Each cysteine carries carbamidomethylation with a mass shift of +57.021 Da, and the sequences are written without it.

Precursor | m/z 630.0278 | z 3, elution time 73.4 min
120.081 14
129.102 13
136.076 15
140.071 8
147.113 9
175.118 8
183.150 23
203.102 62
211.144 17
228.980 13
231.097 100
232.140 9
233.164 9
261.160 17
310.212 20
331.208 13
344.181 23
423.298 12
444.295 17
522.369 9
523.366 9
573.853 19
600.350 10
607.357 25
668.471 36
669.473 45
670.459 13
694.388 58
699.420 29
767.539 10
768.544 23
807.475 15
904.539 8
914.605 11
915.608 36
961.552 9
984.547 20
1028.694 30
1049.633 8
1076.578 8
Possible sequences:
* KPNFLVIDGPLSYLVGR - very high, 99%
Molecular formula: C89H142N22O23
Share of listed intensity explained: 31%
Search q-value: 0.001
Neutral mass: 1887.062 Da
Termini: one end was not made by the enzyme
Stretches of unproven order: K1-L5
Peak assignments: {"y1": 175.118, "y2": 232.140, "y3": 331.208, "y4": 444.295, "y5": 607.357, "y6": 694.388, "y7": 807.475, "y8": 904.539, "y9": 961.552, "y10": 1076.578, "b5": 600.350, "b6": 699.420, "b9": 984.547, "imm F": 120.081, "imm Y": 136.076}

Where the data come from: Proteolytic enzyme: trypsin. How were the spectra acquired? On Orbitrap Exploris 480, using HCD.